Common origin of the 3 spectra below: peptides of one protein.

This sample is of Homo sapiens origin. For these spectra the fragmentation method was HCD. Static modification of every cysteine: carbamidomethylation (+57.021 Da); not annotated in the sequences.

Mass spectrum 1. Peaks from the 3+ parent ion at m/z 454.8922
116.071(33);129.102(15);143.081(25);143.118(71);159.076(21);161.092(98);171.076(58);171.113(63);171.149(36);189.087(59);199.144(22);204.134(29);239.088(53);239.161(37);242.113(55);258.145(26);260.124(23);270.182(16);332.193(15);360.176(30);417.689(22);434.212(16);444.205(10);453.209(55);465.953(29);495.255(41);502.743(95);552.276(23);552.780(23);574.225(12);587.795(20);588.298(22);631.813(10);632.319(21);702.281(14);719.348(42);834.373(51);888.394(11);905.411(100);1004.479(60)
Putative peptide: TSAVVADSHYQGK
Match probability: 0.99
Peaks accounted for:
* 129.102 = y1-18
* 143.118 = int AV-28
* 159.076 = int SA
* 161.092 = a2
* 171.076 = b2-18
* 171.113 = int AV
* 171.149 = int VV-28
* 189.087 = b2
* 199.144 = int VV
* 204.134 = y2
* 242.113 = b3-18
* 258.145 = int SAV
* 260.124 = b3
* 270.182 = int AVV
* 332.193 = y3
* 360.176 = y6(2+)
* 417.689 = y7(2+)
* 444.205 = y8-18(2+)
* 453.209 = y8(2+)
* 495.255 = y4
* 502.743 = y9(2+)
* 552.276 = y10(2+)
* 552.780 = y10(2+) iso1
* 587.795 = y11(2+)
* 588.298 = y11(2+) iso1
* 632.319 = y5
* 719.348 = y6
* 834.373 = y7
* 905.411 = y8
* 1004.479 = y9

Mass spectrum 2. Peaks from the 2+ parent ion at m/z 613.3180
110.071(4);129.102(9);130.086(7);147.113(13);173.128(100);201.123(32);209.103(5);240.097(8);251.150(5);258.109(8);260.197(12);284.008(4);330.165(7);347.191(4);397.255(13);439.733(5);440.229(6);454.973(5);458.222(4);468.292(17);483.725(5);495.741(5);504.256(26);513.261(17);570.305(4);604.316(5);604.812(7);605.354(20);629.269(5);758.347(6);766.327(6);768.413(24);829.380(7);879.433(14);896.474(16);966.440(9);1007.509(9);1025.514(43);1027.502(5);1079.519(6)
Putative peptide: SIEQYHAHLK
Match probability: 0.99
Peaks accounted for:
* 110.071 = Imm-H
* 129.102 = y1-18
* 130.086 = y1-17
* 147.113 = y1
* 173.128 = a2
* 201.123 = b2
* 209.103 = int HA
* 240.097 = int EQ-18
* 251.150 = int HL
* 258.109 = int EQ
* 260.197 = y2
* 330.165 = b3
* 397.255 = y3
* 440.229 = y7-17(2+)
* 458.222 = b4
* 468.292 = y4
* 483.725 = b8(2+)
* 504.256 = y8-18(2+)
* 513.261 = y8(2+)
* 604.316 = parent-18(2+)
* 604.812 = parent-18(2+) iso1
* 605.354 = y5
* 758.347 = b6
* 768.413 = y6
* 829.380 = b7
* 896.474 = y7
* 966.440 = b8
* 1007.509 = y8-18
* 1025.514 = y8
* 1079.519 = b9

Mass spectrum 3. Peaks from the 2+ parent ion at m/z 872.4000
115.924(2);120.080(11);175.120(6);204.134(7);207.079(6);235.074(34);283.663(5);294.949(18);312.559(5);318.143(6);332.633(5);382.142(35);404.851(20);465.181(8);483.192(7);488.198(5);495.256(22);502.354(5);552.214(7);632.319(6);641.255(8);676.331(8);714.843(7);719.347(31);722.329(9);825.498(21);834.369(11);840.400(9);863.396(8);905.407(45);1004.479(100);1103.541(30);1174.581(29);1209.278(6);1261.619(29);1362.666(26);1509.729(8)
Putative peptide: M[Oxidation]SFTSAVVADSHYQGK
Match probability: 0.99
Peaks accounted for:
* 120.080 = Imm-F
* 204.134 = y2
* 207.079 = a2
* 235.074 = b2
* 318.143 = b3-64
* 382.142 = b3
* 465.181 = b4-18
* 483.192 = b4
* 495.256 = y4
* 552.214 = b5-18
* 632.319 = y5
* 641.255 = b6
* 676.331 = b7-64
* 719.347 = y6
* 834.369 = y7
* 840.400 = parent-64(2+)
* 863.396 = parent-18(2+)
* 905.407 = y8
* 1004.479 = y9
* 1103.541 = y10
* 1174.581 = y11
* 1261.619 = y12
* 1362.666 = y13
* 1509.729 = y14

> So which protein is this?
Zinc finger matrin-type protein 4 (ZMAT4, Q9H898).

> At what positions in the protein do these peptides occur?
MSFTSAVVADSHYQGK (82-97), TSAVVADSHYQGK (85-97), SIEQYHAHLK (209-218).

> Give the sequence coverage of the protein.
The covered part amounts to 26 of 229 residues (11%).